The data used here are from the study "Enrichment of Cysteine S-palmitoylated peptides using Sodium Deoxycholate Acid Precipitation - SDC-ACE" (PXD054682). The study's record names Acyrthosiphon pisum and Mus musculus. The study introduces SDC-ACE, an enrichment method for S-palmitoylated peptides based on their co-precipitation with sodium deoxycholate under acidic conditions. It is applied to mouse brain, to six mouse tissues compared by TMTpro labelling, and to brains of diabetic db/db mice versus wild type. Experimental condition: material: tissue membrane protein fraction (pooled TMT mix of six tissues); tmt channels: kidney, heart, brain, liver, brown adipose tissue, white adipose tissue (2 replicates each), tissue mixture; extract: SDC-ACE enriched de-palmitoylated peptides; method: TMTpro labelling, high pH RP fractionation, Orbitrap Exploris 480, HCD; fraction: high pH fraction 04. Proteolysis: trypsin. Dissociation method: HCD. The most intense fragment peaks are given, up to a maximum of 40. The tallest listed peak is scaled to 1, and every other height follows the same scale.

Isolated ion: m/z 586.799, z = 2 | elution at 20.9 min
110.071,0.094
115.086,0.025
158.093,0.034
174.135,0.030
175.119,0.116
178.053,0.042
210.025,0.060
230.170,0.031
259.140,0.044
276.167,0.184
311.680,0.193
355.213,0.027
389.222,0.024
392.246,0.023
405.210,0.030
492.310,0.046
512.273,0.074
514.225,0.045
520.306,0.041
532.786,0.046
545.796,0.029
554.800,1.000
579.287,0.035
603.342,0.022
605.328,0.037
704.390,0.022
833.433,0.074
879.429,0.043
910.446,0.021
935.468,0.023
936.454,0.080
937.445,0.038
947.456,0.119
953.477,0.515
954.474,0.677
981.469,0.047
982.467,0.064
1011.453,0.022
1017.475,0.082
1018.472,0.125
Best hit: [TMTpro]-SQM[Oxidation]TETR
Estimated probability: 90%
Elemental formula: C40[13C]7H82N12[15N]2O18S
Matched intensity: 38%
Bonds covered: 5 of 6
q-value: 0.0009
Source protein: Titin (Ttn, A2ASS6)
Order not fixed by the main ion series: M3-T4
Explained peaks:
- 158.093: y1-17
- 175.119: y1
- 259.140: y2-17
- 276.167: y2
- 392.246: b1
- 405.210: y3
- 492.310: a2
- 520.306: b2
- 554.800: prec-64(2+)
- 603.342: b3-64
- 704.390: b4-64
- 833.433: b5-64